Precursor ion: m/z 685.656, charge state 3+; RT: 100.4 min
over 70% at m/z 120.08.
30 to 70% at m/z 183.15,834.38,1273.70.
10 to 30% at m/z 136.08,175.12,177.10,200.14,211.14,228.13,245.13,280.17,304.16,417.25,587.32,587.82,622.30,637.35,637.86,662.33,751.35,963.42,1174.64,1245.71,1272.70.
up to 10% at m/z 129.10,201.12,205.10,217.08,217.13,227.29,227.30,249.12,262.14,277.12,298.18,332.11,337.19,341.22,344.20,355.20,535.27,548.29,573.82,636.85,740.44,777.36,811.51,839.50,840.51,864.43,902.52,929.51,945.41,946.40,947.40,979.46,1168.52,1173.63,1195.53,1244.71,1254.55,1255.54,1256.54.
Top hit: NILSFGEVSEDLESSSVDK
Confidence: strong, 90%
Modified residues: none
Formula: C87H139N21O36
Calculated monoisotopic mass: 2053.9692 Da
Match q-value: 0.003
Order not fixed by the main ion series: N1-I2, S4-V8, S9-E10, S15-V17, D18-K19
Ions assigned: 120.08 [immonium F] | 129.10 [y1-H2O] | 200.14 [a2] | 228.13 [b2] | 262.14 [y2] | 332.11 [internal SED] | 341.22 [b3] | 535.27 [y5] | 622.30 [y6] | 751.35 [y7] | 864.43 [y8] | 979.46 [y9] | 1195.53 [y11]

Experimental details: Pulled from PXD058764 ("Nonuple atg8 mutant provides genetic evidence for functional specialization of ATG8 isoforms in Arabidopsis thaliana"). Species: Arabidopsis thaliana. Digestion was done with trypsin. Instrument: Orbitrap Exploris 480 (fragmentation by HCD).